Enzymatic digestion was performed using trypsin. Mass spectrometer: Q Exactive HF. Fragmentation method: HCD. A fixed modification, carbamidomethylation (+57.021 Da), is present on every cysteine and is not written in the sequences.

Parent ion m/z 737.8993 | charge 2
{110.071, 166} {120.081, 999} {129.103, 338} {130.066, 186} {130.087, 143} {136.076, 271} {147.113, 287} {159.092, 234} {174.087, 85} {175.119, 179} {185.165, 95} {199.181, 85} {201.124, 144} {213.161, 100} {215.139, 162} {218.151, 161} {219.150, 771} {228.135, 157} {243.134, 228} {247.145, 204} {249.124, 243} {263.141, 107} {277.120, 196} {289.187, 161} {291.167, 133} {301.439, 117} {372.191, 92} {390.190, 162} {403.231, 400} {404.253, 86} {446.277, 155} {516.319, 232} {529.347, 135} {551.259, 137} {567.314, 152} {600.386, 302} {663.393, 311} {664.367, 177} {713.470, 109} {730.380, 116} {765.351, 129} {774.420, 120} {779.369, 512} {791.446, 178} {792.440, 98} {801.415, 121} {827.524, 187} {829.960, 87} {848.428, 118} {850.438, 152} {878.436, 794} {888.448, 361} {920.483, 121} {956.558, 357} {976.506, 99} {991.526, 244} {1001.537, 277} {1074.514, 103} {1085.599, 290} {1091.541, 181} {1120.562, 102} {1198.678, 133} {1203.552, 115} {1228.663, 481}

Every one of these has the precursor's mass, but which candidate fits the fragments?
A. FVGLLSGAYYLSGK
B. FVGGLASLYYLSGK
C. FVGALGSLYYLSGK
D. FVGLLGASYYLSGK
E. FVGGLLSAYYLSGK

FVGGLLSAYYLSGK, choice E. Matched b and y ions by option: 9 for A, 9 for B, 8 for C, 9 for D and 11 for E.

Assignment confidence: confident, 99%
Ions assigned:
ion	m/z
imm F	120.081
a2	219.150
y12	1228.663
y8	888.448
y1-18	129.103
y1	147.113
y9	1001.537
imm Y	136.076
b2	247.145
y13(2+)	664.367
GGL internal	228.135
y5	567.314
y1-17	130.087
y3	291.167
y7	801.415
y6	730.380
y4	404.253